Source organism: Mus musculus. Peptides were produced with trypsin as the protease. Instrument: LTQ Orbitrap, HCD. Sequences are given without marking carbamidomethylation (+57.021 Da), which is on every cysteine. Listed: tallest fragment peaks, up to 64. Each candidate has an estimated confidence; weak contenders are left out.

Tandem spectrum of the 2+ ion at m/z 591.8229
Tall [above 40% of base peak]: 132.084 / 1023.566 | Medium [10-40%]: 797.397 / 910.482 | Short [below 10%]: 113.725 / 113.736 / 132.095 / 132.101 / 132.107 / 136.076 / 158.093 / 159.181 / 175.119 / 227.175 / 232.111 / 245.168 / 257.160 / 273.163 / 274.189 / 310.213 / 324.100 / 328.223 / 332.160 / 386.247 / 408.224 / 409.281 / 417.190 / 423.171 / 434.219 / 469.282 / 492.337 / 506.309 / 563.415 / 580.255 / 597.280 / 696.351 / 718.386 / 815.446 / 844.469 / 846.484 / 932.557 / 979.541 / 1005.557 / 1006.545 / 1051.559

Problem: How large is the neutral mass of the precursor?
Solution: First m/z − 1.00728, then × 2: 1181.631 Da.

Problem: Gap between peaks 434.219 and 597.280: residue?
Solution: Spacing 163.061 -> tyrosine (Y), residue mass 163.063.

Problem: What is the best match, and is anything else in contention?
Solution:
1. (+28.03)-MLLTVYCVR (85%)
2. (+28.03)-MLITVYCVR (5%)

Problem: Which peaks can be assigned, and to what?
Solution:
1023.566: y8
132.084: a1
910.482: y7
797.397: y6
175.119: y1
273.163: b2
597.280: y4
696.351: y5
245.168: a2
580.255: y4-NH3
417.190: y3-NH3
136.076: immonium Y
1006.545: y8-NH3
1005.557: y8-H2O
310.213: int LLT-H2O
386.247: b3
328.223: int LLT
423.171: int VYC
324.100: int YC
257.160: y2-NH3
469.282: b4-H2O
227.175: int LL
434.219: y3
274.189: y2
158.093: y1-NH3

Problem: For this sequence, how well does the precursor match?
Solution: The theoretical value, m/z 591.8223, yields a relative error of +1.0 ppm.

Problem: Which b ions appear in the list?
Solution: b2 and b3.

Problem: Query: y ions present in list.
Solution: y1, y2, y3, y4, y5, y6, y7 and y8.